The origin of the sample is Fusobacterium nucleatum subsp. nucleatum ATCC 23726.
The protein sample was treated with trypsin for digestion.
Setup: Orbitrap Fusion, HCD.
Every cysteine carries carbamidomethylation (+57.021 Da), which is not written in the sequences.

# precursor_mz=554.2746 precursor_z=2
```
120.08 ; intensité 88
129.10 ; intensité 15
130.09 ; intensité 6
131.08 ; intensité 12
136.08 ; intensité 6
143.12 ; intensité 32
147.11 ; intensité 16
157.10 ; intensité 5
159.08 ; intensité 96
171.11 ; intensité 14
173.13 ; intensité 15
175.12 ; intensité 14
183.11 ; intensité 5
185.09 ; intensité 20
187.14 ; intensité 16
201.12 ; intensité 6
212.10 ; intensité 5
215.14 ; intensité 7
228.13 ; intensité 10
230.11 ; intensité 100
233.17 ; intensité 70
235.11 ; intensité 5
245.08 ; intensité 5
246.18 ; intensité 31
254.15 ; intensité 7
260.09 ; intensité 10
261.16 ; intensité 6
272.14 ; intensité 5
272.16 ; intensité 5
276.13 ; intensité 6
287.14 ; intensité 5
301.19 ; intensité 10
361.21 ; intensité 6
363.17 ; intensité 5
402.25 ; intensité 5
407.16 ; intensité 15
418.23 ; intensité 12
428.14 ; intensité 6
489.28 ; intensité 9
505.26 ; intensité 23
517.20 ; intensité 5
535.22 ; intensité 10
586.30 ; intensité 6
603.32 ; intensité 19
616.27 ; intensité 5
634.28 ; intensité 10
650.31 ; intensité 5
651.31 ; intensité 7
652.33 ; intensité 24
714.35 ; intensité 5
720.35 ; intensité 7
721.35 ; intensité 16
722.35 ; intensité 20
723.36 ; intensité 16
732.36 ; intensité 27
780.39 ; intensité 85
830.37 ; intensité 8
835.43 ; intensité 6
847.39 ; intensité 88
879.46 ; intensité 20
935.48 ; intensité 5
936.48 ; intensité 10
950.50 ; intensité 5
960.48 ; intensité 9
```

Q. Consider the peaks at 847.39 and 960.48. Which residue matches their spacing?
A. Between the peaks lies a gap of 113.09, matching leucine or isoleucine (L/I), for which the residue mass is 113.08.

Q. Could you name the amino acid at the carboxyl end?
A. Arginine (R)

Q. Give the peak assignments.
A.
ion	m/z
immonium F	120.08
y(1)+	175.12
a(2)+	233.17
b(2)+	261.16
y(2)-NH3+	272.14
y(3)+	402.25
y(4)+	489.28
y(5)-NH3+	586.30
y(5)+	603.32
y(6)-H2O+	714.35
y(6)+	732.36
y(7)-NH3+	830.37
y(7)+	847.39
y(8)+	960.48

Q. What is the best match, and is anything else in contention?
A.
1) FIDENSLNR, probability 0.99
Apparently also in the isolation window: TGAVGAFSGDVK (2+, m/z 554.78): y(1)+ 147.11, b(2)+ 159.08, b(3)+ 230.11, y(2)+ 246.18, y(3)+ 361.21, y(4)+ 418.23, y(5)+ 505.26, y(6)+ 652.33, y(7)+ 723.36, y(8)+ 780.39, y(9)+ 879.46, y(10)+ 950.50